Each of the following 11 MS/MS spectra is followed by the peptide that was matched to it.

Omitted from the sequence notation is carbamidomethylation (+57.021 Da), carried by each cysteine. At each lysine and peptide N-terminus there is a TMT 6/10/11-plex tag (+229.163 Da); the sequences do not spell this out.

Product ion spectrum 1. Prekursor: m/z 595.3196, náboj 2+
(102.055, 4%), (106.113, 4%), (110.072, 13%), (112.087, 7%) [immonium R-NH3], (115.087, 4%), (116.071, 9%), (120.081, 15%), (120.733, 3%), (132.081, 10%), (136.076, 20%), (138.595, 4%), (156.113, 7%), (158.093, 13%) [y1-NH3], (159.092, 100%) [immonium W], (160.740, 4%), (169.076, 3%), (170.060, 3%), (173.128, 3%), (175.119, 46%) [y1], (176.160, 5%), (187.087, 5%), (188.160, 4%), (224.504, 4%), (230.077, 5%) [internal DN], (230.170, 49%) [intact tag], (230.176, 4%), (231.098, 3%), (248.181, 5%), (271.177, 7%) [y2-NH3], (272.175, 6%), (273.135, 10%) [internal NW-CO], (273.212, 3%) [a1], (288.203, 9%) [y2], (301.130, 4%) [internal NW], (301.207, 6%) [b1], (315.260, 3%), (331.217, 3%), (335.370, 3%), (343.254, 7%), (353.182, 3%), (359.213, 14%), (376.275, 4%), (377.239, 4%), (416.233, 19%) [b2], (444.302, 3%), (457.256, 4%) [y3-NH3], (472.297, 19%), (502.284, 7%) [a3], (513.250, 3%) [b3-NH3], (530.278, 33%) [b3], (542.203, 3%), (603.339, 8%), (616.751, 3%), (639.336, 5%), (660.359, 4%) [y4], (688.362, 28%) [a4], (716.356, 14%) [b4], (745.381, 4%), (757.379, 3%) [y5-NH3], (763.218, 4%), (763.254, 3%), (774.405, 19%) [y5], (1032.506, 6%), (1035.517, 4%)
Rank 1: ADNWWLR
Match confidence: secure, 99%
Elemental formula: C53[13C]4H81N14[15N]O13; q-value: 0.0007

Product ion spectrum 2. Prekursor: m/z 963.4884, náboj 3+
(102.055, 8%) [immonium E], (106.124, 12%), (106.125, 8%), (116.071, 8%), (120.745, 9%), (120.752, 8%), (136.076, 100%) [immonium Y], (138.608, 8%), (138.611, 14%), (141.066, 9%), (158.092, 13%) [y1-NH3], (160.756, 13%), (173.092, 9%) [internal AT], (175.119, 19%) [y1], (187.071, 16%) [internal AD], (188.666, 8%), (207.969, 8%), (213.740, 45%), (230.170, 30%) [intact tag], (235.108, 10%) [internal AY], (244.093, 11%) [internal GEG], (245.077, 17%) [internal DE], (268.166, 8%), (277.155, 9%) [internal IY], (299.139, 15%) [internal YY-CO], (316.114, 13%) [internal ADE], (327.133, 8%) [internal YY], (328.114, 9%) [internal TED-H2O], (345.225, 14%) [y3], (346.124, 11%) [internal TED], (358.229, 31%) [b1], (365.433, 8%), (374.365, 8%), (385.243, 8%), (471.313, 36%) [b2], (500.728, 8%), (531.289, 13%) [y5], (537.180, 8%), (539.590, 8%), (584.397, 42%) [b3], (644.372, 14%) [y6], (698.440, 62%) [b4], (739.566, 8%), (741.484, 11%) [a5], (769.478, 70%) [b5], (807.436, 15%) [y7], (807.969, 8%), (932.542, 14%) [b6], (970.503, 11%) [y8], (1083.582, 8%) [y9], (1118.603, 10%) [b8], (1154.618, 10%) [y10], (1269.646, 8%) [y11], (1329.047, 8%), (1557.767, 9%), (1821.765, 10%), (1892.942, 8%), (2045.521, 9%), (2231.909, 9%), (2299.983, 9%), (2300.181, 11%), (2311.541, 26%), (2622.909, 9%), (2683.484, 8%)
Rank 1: QLLNAYADEAATEDAIYYLGEGLR
Match confidence: secure, 99%
Elemental formula: C126[13C]4H199N30[15N]O43; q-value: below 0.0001

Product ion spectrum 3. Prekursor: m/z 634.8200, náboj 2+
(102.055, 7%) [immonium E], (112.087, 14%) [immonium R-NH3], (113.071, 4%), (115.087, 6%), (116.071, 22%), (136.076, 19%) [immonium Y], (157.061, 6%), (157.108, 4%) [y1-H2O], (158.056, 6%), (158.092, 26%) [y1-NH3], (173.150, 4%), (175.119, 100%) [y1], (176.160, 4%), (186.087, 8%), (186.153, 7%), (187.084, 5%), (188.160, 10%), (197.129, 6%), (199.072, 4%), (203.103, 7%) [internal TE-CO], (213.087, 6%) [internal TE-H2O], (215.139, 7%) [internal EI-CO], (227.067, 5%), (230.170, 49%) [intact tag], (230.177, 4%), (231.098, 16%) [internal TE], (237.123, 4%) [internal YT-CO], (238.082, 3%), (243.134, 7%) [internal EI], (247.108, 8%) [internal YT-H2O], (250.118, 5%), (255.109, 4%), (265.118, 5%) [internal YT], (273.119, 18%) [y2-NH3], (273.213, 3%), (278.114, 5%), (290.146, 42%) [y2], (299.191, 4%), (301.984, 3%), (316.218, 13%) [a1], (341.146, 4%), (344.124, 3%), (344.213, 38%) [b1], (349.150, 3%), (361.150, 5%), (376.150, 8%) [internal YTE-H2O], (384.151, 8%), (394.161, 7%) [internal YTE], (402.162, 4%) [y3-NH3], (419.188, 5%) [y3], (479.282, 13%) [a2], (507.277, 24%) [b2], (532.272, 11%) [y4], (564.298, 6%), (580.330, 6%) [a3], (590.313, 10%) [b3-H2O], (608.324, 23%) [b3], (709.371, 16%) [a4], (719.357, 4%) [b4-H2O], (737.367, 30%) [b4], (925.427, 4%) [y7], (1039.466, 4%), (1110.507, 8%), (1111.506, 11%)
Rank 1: NYTEIEDR
Match confidence: secure, 99%
Elemental formula: C51[13C]4H86N13[15N]O20; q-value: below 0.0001

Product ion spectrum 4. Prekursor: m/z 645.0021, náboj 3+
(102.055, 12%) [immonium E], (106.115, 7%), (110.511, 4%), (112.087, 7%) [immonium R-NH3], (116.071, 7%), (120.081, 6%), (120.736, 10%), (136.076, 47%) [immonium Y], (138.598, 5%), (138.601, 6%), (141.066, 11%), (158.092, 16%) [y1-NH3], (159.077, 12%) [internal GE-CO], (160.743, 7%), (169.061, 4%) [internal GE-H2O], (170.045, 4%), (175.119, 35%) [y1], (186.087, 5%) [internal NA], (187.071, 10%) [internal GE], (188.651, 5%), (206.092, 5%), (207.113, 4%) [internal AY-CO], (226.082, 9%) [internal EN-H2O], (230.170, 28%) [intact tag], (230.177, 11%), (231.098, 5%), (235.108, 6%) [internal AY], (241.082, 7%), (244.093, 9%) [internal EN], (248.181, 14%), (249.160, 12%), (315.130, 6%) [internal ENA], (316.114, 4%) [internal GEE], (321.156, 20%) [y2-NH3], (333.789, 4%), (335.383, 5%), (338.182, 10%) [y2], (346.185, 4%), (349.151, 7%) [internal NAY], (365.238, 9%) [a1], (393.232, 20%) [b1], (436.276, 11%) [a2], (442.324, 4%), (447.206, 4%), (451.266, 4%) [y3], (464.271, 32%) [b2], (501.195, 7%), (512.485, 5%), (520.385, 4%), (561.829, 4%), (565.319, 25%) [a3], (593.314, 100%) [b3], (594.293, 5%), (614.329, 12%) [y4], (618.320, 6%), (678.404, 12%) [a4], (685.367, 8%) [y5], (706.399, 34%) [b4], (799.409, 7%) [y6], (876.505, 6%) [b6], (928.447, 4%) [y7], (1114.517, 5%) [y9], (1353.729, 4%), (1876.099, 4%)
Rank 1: YAEIIGEENAYLYR
Match confidence: secure, 99%
Elemental formula: C86[13C]4H134N19[15N]O27; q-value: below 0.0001

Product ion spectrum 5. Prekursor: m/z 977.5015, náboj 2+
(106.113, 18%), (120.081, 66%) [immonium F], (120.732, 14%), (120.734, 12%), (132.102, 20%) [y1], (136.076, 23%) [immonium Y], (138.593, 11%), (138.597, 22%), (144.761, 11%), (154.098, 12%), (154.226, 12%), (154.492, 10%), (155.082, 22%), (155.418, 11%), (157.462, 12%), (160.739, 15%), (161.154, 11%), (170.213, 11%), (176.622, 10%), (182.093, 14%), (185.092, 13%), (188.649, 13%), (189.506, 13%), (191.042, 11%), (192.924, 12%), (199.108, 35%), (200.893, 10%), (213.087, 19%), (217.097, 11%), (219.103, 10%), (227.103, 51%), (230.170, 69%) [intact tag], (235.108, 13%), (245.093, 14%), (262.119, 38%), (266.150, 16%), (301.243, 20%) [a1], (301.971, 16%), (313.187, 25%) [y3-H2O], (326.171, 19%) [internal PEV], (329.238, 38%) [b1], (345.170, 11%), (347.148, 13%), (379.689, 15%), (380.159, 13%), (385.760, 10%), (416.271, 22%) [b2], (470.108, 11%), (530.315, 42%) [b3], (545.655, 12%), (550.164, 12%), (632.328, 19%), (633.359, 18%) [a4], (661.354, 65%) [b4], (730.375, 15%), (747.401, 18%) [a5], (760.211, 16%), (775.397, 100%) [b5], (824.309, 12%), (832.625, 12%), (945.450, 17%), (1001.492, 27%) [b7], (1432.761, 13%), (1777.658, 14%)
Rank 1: VSNMNPEVFNYVQAL
Match confidence: secure, 99%
Elemental formula: C85[13C]4H137N20[15N]O26S; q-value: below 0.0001

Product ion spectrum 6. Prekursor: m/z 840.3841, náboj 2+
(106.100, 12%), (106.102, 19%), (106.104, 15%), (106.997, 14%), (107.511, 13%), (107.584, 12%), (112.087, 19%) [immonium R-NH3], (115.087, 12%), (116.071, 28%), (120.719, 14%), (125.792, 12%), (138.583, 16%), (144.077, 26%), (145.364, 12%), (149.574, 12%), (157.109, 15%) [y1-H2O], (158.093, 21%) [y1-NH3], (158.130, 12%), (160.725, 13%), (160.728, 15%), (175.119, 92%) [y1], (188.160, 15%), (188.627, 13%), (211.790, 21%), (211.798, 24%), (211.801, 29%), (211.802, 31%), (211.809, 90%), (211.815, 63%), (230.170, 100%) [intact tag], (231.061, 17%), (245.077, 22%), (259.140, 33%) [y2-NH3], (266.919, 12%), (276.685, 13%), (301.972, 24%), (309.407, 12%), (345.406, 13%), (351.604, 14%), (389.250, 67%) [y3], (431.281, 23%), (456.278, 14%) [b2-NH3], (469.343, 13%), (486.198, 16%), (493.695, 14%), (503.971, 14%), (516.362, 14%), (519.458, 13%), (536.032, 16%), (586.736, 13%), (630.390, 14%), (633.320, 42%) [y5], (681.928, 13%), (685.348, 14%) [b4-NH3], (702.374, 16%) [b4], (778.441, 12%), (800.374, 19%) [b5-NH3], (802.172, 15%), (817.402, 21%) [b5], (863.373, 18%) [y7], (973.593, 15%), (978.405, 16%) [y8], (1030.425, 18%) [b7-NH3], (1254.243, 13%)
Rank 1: SRNDDDDEDLTR
Match confidence: probable, 90%
Elemental formula: C62[13C]4H107N20[15N]O30; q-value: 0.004

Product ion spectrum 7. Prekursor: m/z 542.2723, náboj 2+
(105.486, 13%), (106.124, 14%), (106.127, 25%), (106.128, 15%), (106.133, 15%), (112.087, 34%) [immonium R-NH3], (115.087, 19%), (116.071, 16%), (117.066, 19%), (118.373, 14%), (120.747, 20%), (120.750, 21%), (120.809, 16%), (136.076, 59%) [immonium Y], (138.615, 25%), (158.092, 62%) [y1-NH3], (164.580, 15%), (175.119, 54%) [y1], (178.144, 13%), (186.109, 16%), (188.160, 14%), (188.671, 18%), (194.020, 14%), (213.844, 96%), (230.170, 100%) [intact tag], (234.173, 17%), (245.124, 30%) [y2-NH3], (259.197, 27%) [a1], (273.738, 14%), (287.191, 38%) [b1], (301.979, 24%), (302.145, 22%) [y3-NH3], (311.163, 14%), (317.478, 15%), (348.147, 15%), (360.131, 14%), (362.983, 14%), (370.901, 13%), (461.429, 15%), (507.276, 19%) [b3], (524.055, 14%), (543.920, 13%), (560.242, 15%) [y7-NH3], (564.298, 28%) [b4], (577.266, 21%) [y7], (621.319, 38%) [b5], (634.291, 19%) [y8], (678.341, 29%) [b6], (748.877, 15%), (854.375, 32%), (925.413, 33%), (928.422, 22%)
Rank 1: GYGGGGSGSR
Match confidence: secure, 99%
Elemental formula: C41[13C]4H71N14[15N]O16; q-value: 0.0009

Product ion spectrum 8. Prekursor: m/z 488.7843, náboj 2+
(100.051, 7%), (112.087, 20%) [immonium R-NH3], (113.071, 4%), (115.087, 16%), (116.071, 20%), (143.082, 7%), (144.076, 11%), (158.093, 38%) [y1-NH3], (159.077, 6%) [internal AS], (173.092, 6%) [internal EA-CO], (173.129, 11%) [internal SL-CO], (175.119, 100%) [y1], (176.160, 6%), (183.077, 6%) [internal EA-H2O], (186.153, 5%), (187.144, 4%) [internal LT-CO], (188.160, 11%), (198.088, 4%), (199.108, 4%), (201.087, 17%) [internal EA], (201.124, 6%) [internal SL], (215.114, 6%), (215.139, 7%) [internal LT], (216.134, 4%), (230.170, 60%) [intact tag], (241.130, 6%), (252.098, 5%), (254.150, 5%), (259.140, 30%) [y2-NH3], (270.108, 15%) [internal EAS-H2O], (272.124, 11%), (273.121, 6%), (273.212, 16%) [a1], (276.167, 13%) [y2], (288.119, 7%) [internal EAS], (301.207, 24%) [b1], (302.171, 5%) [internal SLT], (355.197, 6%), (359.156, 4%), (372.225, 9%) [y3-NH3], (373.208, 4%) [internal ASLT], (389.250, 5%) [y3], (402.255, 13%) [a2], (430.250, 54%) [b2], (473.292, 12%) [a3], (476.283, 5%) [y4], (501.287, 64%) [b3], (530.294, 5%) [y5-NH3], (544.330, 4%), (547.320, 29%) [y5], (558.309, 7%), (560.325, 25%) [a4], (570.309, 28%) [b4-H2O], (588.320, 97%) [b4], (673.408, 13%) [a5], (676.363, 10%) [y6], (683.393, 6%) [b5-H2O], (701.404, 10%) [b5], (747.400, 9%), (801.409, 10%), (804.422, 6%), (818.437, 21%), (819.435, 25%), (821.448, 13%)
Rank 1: AEASLTR
Match confidence: secure, 99%
Elemental formula: C38[13C]4H74N11[15N]O14; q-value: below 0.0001

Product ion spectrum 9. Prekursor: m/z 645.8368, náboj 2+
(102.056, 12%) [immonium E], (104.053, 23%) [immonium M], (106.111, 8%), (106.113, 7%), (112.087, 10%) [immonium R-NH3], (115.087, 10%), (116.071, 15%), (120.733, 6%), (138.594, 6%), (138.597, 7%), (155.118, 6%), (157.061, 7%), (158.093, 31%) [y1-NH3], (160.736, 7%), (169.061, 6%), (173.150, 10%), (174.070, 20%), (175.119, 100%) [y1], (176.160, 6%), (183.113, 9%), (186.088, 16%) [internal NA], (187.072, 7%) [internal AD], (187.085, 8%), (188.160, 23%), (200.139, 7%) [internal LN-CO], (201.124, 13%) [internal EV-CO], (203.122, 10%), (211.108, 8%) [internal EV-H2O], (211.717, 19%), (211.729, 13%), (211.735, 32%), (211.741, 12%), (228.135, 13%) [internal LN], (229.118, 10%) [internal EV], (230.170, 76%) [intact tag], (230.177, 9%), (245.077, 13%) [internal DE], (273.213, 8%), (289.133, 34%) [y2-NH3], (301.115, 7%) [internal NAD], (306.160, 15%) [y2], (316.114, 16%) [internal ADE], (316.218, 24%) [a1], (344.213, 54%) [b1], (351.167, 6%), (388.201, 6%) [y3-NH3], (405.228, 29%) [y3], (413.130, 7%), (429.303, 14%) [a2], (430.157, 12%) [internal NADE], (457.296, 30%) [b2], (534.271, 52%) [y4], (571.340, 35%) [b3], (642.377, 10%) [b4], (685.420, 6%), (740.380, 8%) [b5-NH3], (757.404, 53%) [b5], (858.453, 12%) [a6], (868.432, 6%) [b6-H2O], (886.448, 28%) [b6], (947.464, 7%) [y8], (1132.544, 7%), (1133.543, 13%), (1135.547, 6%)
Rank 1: NLNADEVMR
Match confidence: secure, 99%
Elemental formula: C50[13C]4H92N15[15N]O18S; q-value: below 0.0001

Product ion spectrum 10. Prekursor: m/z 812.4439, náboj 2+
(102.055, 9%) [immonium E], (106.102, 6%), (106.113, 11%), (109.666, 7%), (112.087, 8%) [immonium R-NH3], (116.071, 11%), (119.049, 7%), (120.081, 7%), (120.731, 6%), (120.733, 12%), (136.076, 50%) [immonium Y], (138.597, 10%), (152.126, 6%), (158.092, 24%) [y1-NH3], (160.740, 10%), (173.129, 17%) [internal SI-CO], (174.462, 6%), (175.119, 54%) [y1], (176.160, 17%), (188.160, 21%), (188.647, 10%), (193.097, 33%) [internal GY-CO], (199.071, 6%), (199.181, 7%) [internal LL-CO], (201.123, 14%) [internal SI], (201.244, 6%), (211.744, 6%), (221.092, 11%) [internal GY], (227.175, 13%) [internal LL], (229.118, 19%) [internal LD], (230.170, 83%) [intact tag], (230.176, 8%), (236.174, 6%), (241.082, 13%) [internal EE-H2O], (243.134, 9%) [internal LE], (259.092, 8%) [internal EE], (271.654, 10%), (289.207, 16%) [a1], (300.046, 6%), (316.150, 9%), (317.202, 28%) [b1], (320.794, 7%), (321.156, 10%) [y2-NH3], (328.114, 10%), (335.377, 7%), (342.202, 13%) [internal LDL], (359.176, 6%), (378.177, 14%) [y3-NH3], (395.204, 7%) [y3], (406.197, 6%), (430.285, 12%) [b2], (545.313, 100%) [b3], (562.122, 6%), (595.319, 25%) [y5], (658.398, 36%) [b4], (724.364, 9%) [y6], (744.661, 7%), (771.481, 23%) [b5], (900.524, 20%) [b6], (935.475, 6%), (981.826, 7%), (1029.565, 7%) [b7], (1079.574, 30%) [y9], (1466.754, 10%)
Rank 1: SLDLLEESIGYR
Match confidence: secure, 99%
Elemental formula: C69[13C]4H119N16[15N]O24; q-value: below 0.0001

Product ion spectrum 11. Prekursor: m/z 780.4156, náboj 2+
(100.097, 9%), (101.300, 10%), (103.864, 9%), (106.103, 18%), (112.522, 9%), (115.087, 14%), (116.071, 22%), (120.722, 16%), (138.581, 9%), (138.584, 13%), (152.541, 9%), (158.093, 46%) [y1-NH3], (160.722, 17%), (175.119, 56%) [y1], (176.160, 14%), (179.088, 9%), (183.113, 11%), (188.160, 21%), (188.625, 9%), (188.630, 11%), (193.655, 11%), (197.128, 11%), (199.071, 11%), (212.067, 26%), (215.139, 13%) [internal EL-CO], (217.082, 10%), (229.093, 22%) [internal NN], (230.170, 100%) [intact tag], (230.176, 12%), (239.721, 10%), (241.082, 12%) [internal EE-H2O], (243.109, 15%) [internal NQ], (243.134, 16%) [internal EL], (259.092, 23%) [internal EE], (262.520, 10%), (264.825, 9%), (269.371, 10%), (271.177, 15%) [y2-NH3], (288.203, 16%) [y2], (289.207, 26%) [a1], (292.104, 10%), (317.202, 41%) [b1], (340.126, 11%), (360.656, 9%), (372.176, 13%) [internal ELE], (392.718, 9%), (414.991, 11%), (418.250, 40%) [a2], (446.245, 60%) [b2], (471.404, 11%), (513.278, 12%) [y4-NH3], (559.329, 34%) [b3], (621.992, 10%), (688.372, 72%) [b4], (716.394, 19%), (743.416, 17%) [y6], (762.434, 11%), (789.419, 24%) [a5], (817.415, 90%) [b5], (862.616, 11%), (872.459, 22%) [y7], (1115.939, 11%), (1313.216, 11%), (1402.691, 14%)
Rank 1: SELEEVNNQLR
Match confidence: secure, 99%
Elemental formula: C62[13C]4H111N18[15N]O24; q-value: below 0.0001

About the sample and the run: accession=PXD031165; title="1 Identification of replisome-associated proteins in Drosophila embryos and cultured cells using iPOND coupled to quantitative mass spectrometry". The sample comes from Drosophila melanogaster. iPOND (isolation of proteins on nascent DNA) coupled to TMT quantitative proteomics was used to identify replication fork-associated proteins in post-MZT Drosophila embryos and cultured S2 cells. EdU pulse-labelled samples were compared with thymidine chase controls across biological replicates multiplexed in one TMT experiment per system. EdU pulse (about 10 min) or thymidine chase (30 min), formaldehyde fixation, click biotinylation, streptavidin capture; trypsin digestion, TMT10plex labelling, MudPIT LC-MS/MS on Exploris 480 (embryos) or Q Exactive HF (S2 cells), Proteome Discoverer search results. Proteolytic enzyme: trypsin. Fragmented by HCD.